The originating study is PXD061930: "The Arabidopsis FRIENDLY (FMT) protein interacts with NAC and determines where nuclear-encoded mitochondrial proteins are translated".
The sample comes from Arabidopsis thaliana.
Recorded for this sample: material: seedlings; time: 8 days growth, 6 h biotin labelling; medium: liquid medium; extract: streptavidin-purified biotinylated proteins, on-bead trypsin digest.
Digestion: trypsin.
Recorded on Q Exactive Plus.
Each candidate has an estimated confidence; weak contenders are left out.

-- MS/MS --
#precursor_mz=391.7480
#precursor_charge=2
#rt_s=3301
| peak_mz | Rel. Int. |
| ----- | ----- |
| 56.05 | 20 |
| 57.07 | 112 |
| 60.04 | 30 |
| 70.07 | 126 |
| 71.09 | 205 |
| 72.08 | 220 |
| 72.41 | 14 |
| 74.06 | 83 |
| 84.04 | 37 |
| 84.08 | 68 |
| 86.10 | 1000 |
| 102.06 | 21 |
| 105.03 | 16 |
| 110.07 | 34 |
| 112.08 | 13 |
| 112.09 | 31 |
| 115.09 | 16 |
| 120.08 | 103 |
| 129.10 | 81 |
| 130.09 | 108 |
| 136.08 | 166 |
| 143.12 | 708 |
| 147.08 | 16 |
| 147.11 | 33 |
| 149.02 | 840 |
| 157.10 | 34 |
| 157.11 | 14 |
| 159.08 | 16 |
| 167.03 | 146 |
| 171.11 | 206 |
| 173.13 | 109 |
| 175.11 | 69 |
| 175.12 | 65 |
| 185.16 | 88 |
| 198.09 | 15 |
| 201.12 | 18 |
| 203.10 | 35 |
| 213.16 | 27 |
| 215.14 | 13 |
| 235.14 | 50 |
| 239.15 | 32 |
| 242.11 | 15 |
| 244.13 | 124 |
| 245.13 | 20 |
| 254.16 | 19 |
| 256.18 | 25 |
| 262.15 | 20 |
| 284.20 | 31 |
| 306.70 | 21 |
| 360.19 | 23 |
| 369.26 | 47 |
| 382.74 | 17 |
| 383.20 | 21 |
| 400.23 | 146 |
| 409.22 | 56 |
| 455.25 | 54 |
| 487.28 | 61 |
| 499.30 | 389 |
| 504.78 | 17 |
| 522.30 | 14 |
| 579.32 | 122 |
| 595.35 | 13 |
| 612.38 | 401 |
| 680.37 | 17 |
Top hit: GLLVRPQ
P(correct): 0.95
Mass error: +0.5 ppm | Matched intensity: 55% | Bonds covered: 5 of 6 | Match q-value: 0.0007 | Specificity: one end was not made by the enzyme
Annotation: 70.07 immonium P, 72.08 immonium V, 84.04 immonium Q-NH3, 86.10 immonium L/I, 112.09 immonium R-NH3, 143.12 a(2), 147.08 y(1), 171.11 b(2), 185.16 internal LV-CO, 213.16 internal LV, 244.13 y(2), 254.16 internal RP, 256.18 internal VR, 284.20 b(3), 306.70 y(5)++, 369.26 internal LVR, 382.74 precursor-H2O++, 383.20 y(3)-NH3, 400.23 y(3), 499.30 y(4), 595.35 y(5)-NH3, 612.38 y(5)